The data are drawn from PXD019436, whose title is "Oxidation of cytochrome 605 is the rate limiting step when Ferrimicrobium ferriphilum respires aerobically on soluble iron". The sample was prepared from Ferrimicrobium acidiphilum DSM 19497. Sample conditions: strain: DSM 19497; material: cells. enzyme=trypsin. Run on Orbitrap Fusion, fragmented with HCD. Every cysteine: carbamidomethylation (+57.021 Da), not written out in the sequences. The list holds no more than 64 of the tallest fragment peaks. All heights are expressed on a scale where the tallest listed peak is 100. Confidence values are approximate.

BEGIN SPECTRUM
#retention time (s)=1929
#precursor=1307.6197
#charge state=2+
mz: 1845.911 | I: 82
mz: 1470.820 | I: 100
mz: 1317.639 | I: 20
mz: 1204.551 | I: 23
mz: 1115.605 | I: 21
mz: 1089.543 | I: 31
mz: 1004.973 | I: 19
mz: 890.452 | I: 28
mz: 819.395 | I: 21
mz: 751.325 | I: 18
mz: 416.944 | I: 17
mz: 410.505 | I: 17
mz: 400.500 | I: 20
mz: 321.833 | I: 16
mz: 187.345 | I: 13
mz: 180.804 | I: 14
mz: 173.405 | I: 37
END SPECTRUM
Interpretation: LSGSSSSYPTTQTLDAQANGLCLDK - 90%
Modifications: only the fixed ones | Elemental formula: C108H176N30O43S | Monoisotopic mass: 2613.2228 Da | Precursor mass error: +0.8 ppm | Matched intensity: 49% | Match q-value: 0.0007 | Species: Ferrimicrobium acidiphilum | Precursor neutral mass: 2613.225 Da | Stretches of unproven order: L1-S7, P9-T13, A16-Q17, N19-K25
Peaks accounted for: [(1845.911, "y17"), (1089.543, "y10"), (890.452, "y8"), (1204.551, "y11"), (819.395, "y7"), (1317.639, "y12"), (1004.973, "y18^2"), (751.325, "b8-H2O")]